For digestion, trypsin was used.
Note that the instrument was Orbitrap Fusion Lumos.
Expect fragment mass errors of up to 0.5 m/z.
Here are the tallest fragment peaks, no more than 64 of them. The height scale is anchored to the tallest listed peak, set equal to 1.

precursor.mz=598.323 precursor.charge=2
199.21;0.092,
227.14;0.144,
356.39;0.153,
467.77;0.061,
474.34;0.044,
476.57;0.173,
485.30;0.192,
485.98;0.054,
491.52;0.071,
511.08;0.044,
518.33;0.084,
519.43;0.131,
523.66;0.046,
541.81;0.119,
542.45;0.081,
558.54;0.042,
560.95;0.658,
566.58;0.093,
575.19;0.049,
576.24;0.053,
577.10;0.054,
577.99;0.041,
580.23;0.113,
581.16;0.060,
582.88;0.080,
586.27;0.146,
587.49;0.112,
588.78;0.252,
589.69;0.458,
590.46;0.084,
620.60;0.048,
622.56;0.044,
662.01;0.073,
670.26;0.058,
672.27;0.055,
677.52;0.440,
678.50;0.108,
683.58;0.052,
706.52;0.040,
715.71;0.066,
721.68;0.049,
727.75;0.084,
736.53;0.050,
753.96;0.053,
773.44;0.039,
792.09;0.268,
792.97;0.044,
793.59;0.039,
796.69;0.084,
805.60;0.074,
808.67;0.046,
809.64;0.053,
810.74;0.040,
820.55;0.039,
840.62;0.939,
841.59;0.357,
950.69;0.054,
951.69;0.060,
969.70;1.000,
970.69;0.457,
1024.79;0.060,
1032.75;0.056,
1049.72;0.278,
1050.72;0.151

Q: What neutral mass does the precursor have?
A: 1194.631 Da, from (m/z − 1.00728) × 2.

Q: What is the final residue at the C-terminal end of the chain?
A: Lysine (K).

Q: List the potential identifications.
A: LLEYGNM[Oxidation]LVK
Confidence: 99%

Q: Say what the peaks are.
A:
| m/z | ion |
|---|---|
| 620.60 | y5 |
| 677.52 | y6 |
| 840.62 | y7 |
| 969.70 | y8 |
| 485.30 | y8++ |
| 541.81 | y9++ |
| 356.39 | b3 |
| 519.43 | b4 |
| 950.69 | b8 |
| 1049.72 | b9 |
| 951.69 | y8-H2O |
| 476.57 | y8-H2O++ |
| 558.54 | b5-H2O |
| 820.55 | b7-NH3 |
| 1032.75 | b9-NH3 |
| 199.21 | a2 |
| 491.52 | a4 |
| 589.69 | precursor-H2O++ |
| 678.50 | y6 isotope |
| 841.59 | y7 isotope |
| 970.69 | y8 isotope |
| 1050.72 | b9 isotope |

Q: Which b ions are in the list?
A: b3, b4, b8 and b9.

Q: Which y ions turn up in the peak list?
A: y5, y6, y7, y8 and y9.